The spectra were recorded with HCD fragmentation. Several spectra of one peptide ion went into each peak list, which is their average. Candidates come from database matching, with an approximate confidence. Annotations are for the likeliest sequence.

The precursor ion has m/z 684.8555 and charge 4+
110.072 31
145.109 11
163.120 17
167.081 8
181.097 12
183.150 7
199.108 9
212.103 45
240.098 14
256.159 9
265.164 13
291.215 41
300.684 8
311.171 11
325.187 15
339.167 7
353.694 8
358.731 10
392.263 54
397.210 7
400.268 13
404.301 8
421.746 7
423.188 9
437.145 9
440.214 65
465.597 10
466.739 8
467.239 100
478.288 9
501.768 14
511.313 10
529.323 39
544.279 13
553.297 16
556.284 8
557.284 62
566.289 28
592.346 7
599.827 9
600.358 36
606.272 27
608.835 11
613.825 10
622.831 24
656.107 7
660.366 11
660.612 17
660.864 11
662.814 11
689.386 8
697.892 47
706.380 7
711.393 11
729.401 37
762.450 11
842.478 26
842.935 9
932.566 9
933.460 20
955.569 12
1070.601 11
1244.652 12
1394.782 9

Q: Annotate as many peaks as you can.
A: [(467.239, "b6-H3PO4²⁺"), (440.214, "int. PNLD"), (392.263, "y2"), (697.892, "y11²⁺"), (212.103, "int. PN"), (291.215, "y1"), (529.323, "y3"), (729.401, "y5"), (600.358, "y4"), (110.072, "imm H"), (566.289, "b8-H3PO4²⁺"), (606.272, "b8-H2O²⁺"), (842.478, "y6"), (622.831, "b9-H3PO4²⁺"), (660.612, "prec-H3PO4⁴⁺ iso1"), (553.297, "int. PNLDL"), (325.187, "int. IPN"), (265.164, "y3²⁺"), (955.569, "y7"), (181.097, "int. PT-H2O"), (1244.652, "b9-H3PO4"), (711.393, "y5-H2O"), (145.109, "intact tag"), (662.814, "b9-H2O²⁺"), (660.864, "prec-H3PO4⁴⁺ iso2"), (1070.601, "y8"), (660.366, "prec-H3PO4⁴⁺"), (511.313, "y3-H2O"), (465.597, "y11³⁺"), (478.288, "y7²⁺"), (199.108, "int. PT"), (256.159, "y3-H2O²⁺"), (1394.782, "y11"), (437.145, "int. AS[Phospho]PT"), (353.694, "b3²⁺"), (300.684, "y4²⁺"), (421.746, "y6²⁺"), (706.380, "b3"), (397.210, "b4²⁺"), (592.346, "y9²⁺")]

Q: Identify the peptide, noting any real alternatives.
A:
1) [iTRAQ4plex]-C[Carbamidomethyl]K[iTRAQ4plex]ESAS[Phospho]PTIPNLDLLEAHTK[iTRAQ4plex] - very likely

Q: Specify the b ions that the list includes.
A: b3 and b4.